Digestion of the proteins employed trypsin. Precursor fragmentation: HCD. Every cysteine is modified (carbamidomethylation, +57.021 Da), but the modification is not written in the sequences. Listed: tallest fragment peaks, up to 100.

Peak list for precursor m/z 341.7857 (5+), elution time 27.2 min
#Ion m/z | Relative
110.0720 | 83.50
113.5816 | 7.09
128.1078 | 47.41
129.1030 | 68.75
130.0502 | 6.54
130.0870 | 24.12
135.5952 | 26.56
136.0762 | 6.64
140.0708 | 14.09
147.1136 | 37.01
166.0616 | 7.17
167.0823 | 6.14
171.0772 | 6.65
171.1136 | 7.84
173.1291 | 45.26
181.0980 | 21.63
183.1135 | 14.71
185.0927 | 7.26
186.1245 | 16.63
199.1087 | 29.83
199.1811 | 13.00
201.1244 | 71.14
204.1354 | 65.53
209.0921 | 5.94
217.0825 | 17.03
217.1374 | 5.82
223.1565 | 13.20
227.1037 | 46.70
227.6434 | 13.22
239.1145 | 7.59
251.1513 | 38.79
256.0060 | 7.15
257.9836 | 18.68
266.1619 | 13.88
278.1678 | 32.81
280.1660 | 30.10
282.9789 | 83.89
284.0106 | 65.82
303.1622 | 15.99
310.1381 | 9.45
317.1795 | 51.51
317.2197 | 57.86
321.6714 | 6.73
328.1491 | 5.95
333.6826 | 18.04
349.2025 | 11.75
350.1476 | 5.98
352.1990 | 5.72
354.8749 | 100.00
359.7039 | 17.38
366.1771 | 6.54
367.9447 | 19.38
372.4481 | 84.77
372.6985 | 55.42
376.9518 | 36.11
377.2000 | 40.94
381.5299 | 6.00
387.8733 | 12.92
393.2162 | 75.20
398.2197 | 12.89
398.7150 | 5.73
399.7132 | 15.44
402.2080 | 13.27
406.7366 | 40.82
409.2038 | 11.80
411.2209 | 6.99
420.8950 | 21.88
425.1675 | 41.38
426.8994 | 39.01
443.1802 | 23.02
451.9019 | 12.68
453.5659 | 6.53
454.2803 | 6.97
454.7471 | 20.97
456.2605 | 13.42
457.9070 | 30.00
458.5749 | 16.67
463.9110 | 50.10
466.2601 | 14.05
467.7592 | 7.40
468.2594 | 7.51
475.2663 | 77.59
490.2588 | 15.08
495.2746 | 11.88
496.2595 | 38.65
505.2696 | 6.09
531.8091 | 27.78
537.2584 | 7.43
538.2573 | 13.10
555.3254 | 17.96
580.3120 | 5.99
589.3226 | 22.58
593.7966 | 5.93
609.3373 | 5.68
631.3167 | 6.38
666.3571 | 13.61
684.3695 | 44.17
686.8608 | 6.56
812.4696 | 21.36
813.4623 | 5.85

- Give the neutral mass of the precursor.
  Subtract 1.00728 from the m/z and multiply the result by 5: 1703.892 Da.

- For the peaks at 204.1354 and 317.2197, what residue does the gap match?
  The difference is 113.0843, which corresponds to leucine or isoleucine (L/I), residue mass 113.0841.

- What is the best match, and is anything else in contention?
  #1 VTPETDLHKETHLGK | 99%

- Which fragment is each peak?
  - y9^3+, 354.8749
- imm H, 110.0720
- y8^2+, 475.2663
- y10^3+, 393.2162
- b2, 201.1244
- y1-H2O, 129.1030
- y2, 204.1354
- y3, 317.2197
- y8^3+, 317.1795
- int. PE, 227.1037
- a2, 173.1291
- y6, 684.3695
- y7^2+, 406.7366
- y11^3+, 426.8994
- int. LH, 251.1513
- y1, 147.1136
- y5^2+, 278.1678
- b3-H2O, 280.1660
- int. TP, 199.1087
- y9^2+, 531.8091
- y1-NH3, 130.0870
- int. PETD, 443.1802
- y10^2+, 589.3226
- int. TP-H2O, 181.0980
- y7, 812.4696
- y6-H2O^2+, 333.6826
- y5, 555.3254
- int. TD, 217.0825
- y2-H2O, 186.1245
- b2-H2O, 183.1135
- y8-H2O^2+, 466.2601
- int. HK, 266.1619
- y6-H2O, 666.3571
- y4^2+, 227.6434
- int. LH-CO, 223.1565
- y7-NH3^2+, 398.2197
- int. LG, 171.1136
- int. TH, 239.1145
- y4, 454.2803
- int. DLH, 366.1771
- y10-H2O^2+, 580.3120
- int. TPE, 328.1491
- int. PE-H2O, 209.0921
- int. THL, 352.1990